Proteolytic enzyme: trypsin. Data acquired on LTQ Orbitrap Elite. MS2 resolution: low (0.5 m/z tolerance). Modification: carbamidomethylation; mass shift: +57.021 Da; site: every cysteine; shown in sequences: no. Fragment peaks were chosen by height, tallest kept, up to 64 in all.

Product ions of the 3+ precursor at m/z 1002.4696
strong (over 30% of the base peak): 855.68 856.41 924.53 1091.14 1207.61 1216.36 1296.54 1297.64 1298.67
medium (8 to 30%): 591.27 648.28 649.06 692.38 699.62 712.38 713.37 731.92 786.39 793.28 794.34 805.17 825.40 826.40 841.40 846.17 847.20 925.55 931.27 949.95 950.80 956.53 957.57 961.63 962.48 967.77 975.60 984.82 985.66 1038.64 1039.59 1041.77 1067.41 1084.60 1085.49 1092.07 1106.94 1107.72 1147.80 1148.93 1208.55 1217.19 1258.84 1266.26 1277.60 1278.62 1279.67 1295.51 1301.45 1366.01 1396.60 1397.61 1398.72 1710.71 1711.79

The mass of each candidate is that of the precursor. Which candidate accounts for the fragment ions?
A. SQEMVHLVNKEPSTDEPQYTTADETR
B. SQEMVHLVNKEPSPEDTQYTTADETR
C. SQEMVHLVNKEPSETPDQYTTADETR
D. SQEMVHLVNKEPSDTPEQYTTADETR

C, peptide SQEMVHLVNKEPSETPDQYTTADETR. b and y ions matched: 24 for A, 23 for B, 28 for C and 23 for D.

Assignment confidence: 99%
Interpreted peaks: y11 (1296.54); y21^2 (1216.36); b15^2 (855.68); y11 isotope (1297.64); b8 (924.53); y19^2 (1091.14); y12 (1397.61); y17^2 (984.82); b17^2 (961.63); b14^2 (805.17); b11-H2O (1277.60); y8 (956.53); b23^2 (1301.45); b7 (825.40); y9 (1084.60); b11-H2O isotope (1278.62); y12 isotope (1398.72); b24^2 (1366.01); y6 (692.38); y18^2 (1041.77); b9 (1038.64); y15 (1710.71); y12^2 (699.62); y5 (591.27); y9-NH3 (1067.41); y7 (793.28); y15 isotope (1711.79); b7 isotope (826.40); y9 isotope (1085.49); b8 isotope (925.55); b9 isotope (1039.59); y20^2 (1147.80); b11 (1295.51); b6 (712.38); y8 isotope (957.57); b19^2 (1106.94)